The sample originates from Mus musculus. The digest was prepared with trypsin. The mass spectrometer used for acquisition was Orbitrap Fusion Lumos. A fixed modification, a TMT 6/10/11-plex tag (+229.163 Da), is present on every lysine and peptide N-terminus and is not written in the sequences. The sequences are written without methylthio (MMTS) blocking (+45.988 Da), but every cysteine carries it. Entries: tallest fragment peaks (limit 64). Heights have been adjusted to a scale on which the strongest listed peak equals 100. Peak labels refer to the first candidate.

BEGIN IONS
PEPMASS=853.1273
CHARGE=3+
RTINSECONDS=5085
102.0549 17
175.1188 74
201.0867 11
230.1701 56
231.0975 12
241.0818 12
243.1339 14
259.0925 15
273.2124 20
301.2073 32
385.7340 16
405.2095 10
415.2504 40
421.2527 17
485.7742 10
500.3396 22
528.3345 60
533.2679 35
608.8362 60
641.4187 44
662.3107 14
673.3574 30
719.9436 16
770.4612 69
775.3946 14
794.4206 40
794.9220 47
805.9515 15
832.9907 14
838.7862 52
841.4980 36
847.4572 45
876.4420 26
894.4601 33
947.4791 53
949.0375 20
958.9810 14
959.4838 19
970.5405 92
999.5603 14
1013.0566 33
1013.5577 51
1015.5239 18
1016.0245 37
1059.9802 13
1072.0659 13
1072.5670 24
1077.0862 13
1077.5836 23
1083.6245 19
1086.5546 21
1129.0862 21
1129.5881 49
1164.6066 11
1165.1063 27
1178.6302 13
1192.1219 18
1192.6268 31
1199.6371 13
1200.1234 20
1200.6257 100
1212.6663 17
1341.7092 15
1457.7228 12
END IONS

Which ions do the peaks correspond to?
* 102.0549 = immonium E
* 175.1188 = y1
* 201.0867 = internal Q(+0.98)A
* 230.1701 = whole tag
* 231.0975 = internal TE
* 241.0818 = internal EE-H2O
* 243.1339 = internal LQ(+0.98)
* 259.0925 = internal EE
* 273.2124 = a1
* 301.2073 = b1
* 405.2095 = y3
* 415.2504 = b2
* 500.3396 = a3
* 528.3345 = b3
* 533.2679 = y4
* 608.8362 = y10++
* 641.4187 = b4
* 662.3107 = y5
* 673.3574 = y11++
* 770.4612 = b5
* 775.3946 = y6
* 794.4206 = y13++
* 794.9220 = y13++ isotope
* 805.9515 = b12++
* 841.4980 = b6
* 847.4572 = parent-NH3+++
* 876.4420 = y7
* 894.4601 = y15++
* 947.4791 = y8
* 958.9810 = y16++
* 959.4838 = y16++ isotope
* 970.5405 = b7
* 1013.0566 = b16++
* 1013.5577 = b16++ isotope
* 1015.5239 = y17++
* 1016.0245 = y17++ isotope
* 1072.0659 = y18++
* 1072.5670 = y18++ isotope
* 1077.0862 = b17++
* 1077.5836 = b17++ isotope
* 1083.6245 = b8
* 1086.5546 = y9-NH3
* 1129.0862 = y19++
* 1129.5881 = y19++ isotope
* 1192.1219 = b19++
* 1192.6268 = b19++ isotope
* 1199.6371 = y10-NH3
* 1212.6663 = b9
* 1341.7092 = b10
* 1457.7228 = y12-NH3

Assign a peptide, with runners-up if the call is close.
{"ANLLQ(+0.98)AEIEELRATLEQTER": "99%"}